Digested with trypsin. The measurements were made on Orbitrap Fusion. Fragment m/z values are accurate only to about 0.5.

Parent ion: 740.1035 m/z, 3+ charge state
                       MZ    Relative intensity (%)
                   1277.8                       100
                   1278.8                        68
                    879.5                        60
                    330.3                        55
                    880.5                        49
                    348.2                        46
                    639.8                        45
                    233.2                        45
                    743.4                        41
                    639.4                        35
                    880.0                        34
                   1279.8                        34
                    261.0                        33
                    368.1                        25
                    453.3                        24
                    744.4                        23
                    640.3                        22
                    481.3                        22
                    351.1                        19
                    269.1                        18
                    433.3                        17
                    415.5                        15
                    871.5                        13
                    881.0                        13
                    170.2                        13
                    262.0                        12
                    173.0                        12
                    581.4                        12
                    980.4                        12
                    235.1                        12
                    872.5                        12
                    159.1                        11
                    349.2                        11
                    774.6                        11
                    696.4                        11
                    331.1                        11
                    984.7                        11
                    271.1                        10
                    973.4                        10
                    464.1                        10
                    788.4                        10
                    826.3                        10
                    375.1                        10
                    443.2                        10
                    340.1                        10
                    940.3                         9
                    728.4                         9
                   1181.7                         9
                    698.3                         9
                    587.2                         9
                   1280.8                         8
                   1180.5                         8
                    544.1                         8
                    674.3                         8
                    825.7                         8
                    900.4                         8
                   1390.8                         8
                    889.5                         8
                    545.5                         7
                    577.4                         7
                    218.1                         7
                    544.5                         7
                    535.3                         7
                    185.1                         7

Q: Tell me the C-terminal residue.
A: Arginine [R].

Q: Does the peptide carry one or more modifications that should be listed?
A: No, none.

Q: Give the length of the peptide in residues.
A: The peptide is 21 residues long.

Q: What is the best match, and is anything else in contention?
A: FISIPNGVLPPVLKPGVDISR
Conf.: high

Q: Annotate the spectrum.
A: 375.1 (y3), 743.4 (y7), 871.5 (y8), 984.7 (y9), 1277.8 (y12), 639.8 (y12^2), 1390.8 (y13), 696.4 (y13^2), 879.5 (y17^2), 261.0 (b2), 348.2 (b3), 674.3 (b13^2), 330.3 (b3-H2O), 443.2 (b4-H2O), 233.2 (a2), 433.3 (a4), 744.4 (y7 M+1), 1278.8 (y12 M+1)

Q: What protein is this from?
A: GDSL esterase/lipase ESM1 (ESM1, Q9LJG3), residues 90 to 110; number of other genes with the same peptide: 2.

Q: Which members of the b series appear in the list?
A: b2, b3 and b13.

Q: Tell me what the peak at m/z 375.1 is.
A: m/z 375.1 is identified as y3, representing the last 3 residues (ISR), charge 1+.

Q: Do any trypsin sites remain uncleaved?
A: The peptide contains none.